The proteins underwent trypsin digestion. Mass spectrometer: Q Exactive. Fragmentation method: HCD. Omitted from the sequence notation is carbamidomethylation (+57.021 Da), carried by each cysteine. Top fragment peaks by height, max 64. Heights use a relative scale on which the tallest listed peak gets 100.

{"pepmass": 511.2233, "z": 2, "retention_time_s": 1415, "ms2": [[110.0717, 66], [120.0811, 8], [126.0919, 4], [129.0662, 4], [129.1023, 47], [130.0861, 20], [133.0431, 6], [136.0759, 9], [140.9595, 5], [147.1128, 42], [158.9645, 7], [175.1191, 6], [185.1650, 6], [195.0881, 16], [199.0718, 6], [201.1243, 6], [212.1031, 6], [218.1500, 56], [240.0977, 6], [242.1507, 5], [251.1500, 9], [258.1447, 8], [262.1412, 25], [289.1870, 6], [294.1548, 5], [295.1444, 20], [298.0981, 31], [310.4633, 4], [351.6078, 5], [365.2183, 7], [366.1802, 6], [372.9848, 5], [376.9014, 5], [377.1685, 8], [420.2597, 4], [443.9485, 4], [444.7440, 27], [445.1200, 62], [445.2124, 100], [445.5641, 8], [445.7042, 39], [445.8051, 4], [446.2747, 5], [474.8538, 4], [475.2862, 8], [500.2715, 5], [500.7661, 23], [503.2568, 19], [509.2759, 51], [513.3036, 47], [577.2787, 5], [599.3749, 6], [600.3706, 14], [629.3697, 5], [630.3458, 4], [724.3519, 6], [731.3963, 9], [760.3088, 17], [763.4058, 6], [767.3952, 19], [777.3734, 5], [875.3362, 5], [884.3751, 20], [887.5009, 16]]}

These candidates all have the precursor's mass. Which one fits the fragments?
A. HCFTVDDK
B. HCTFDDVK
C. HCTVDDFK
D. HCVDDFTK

A

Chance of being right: 0.99
Matched peaks:
110.0717,imm H
120.0811,imm F
129.1023,y1-H2O
130.0861,y1-NH3
133.0431,imm C(cam)
147.1128,y1
262.1412,y2
298.0981,b2
377.1685,y3
577.2787,y5
724.3519,y6
760.3088,b6
875.3362,b7
884.3751,y7